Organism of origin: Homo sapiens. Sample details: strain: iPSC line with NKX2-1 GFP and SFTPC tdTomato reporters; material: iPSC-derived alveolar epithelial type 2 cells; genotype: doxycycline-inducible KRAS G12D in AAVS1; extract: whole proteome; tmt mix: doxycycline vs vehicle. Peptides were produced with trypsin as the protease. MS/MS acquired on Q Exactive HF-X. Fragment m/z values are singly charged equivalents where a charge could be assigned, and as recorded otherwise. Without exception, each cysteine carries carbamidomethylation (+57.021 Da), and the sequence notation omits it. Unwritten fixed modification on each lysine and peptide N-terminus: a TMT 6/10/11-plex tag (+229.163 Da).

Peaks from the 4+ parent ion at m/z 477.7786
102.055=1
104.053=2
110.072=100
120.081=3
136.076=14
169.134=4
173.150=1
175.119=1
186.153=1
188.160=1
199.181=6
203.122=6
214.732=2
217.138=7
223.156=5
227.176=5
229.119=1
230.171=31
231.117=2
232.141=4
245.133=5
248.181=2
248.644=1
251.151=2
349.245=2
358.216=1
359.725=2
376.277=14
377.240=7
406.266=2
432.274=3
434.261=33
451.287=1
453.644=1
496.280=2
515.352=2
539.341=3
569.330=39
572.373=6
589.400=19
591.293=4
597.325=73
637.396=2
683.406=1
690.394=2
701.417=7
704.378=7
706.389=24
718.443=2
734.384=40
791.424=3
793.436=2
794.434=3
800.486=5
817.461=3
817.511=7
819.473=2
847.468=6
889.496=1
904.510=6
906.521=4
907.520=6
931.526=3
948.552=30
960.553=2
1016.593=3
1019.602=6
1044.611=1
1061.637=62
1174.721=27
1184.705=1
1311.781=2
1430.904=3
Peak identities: y1 (376.277), y3 (589.400), y4 (718.443), y4(2+) (359.725), y5 (817.511), y6 (948.552), y7 (1061.637), y8 (1174.721), y9 (1311.781), b1 (377.240), b2 (434.261), b3 (597.325), b4 (734.384), b5 (847.468), b6 (960.553), y2-17 (515.352), y3-17 (572.373), y4-17 (701.417), y5-17 (800.486), y6-17 (931.526), y7-17 (1044.611), a1 (349.245), a2 (406.266), a3 (569.330), a4 (706.389), a5 (819.473), II-28 internal (199.181), MV-28 internal (203.122), IM-28 internal (217.138), HI-28 internal (223.156), II internal (227.176), VE internal (229.119), MV internal (231.117), IM internal (245.133), HI internal (251.151), IIM internal (358.216), Imm-E (102.055), Imm-M (104.053), Imm-H (110.072), Imm-F (120.081), Imm-Y (136.076), tag ion (230.171)
Top hit: FGYHIIMVEGRK
Certainty: 0.99
Other contenders: none found
Theoretical neutral mass: 1907.0857 Da | Precursor mass error: -0.2 ppm | Intensity explained: 88% | Organism: Homo sapiens | Stretches of unproven order: G10-R11